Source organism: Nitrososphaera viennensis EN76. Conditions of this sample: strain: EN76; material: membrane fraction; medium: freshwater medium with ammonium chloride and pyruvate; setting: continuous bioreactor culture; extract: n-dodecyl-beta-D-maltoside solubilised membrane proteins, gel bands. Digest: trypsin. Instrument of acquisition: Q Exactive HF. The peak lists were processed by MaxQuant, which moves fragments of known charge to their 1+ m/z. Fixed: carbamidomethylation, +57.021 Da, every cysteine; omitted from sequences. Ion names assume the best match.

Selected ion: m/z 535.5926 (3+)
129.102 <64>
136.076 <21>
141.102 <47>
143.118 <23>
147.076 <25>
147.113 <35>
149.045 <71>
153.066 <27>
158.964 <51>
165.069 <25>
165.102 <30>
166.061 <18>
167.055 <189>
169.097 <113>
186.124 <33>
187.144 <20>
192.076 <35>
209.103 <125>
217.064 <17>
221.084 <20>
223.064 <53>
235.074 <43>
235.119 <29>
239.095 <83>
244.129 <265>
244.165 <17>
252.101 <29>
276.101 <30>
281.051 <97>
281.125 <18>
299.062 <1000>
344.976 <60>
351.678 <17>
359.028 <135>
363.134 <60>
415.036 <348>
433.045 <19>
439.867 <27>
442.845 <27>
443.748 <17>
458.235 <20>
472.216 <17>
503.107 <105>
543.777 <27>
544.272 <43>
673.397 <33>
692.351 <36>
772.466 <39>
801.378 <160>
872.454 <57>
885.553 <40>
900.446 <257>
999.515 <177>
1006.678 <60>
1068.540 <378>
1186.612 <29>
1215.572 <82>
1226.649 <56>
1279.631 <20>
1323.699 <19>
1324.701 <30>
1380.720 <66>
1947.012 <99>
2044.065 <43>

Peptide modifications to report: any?
Yes (oxidation on M11).

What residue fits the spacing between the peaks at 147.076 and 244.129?
The residue mass of proline (P) is 97.053, which matches the gap of 97.053.

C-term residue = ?
It is glycine (G).

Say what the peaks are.
y2 at 147.076 | b2 at 209.103 | y3 at 244.129 | int SM[Oxidation]Q at 363.134 | b10²⁺ at 543.777 | int PHTWAV at 692.351 | b7 at 801.378 | a8 at 872.454 | b8 at 900.446 | b9 at 999.515 | b10-H2O at 1068.540 | b11-H2O at 1215.572

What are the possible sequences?
1) AHPHTWAVVSM[Oxidation]QPAG	99%